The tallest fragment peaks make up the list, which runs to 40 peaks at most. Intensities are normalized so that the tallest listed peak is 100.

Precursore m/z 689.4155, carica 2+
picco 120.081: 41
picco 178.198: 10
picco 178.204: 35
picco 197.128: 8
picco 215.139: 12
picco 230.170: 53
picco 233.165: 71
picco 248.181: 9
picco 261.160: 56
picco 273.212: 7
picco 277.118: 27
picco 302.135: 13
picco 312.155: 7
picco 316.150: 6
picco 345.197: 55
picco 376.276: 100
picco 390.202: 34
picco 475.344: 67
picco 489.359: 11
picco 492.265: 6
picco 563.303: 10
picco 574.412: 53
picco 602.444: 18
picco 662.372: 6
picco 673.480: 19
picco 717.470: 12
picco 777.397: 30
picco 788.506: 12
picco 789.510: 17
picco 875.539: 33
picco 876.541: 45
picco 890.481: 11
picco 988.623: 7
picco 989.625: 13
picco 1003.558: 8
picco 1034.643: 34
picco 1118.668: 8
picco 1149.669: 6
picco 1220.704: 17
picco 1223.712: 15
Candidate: LFEISDVVVK(tmt) (confidence 99%)
Monoisotopic mass: 1376.8118 Da
Intensity explained: 59%
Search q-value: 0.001
Protein match: Phenylalanine--tRNA ligase beta subunit (Farsb, Q9WUA2)
Organism: Mus musculus
Residues the ladder does not order: L1-F2
Fragment matches:
* 120.081 = immonium F
* 230.170 = cleaved tag
* 233.165 = a2
* 261.160 = b2
* 277.118 = FE internal
* 302.135 = SDV internal
* 316.150 = ISD internal
* 376.276 = y1
* 390.202 = b3
* 475.344 = y2
* 574.412 = y3
* 673.480 = y4
* 788.506 = y5
* 875.539 = y6
* 988.623 = y7

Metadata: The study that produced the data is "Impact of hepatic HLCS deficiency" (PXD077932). The sample was obtained from Mus musculus. Liver lysed in 8 M urea/TEAB, digested with LysC and trypsin, TMT 10-plex labelled, basic pH reverse-phase fractionation into 24 fractions, each run 2 h on Easy nLC 1200 with Orbitrap Fusion Lumos, HCD MS2. Conditions of this sample: run type: fraction series; material: liver; genotype: Hlcs floxed; time: 24 h fasted; tmt mix: eGFP-injected control and iCre-injected Hlcs liver knockout; fraction: 5. Proteins were subjected to digestion with trypsin. MS/MS on Orbitrap Fusion Lumos, fragmentation by HCD.